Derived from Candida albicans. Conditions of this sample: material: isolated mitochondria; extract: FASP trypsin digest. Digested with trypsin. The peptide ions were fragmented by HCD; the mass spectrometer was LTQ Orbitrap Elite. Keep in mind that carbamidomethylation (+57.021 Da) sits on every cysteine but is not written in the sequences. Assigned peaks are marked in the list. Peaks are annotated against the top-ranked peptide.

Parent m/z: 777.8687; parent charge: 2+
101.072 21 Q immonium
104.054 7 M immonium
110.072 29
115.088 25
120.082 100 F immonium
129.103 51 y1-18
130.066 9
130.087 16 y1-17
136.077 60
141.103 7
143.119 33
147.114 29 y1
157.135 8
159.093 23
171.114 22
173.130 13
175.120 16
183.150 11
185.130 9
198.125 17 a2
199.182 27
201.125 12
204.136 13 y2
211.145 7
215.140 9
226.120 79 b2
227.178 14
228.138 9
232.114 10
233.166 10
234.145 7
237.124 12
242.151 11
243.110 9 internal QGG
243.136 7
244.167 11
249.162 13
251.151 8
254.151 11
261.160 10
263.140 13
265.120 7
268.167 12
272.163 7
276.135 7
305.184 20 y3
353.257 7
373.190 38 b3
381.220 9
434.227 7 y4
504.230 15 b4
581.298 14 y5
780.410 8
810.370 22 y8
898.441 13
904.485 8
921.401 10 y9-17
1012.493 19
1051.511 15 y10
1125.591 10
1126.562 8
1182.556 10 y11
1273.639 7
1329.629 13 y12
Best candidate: PQFMLQGGDFETGK (0.99)
Modifications: none
Explained intensity: 46%
Backbone bonds with an ion: 9 of 13
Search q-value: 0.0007
Source protein: Peptidyl-prolyl cis-trans isomerase (CPR3, Q5ALM6)
Protein positions: 81-94
Species: Candida albicans
Observed mass: 1553.723 Da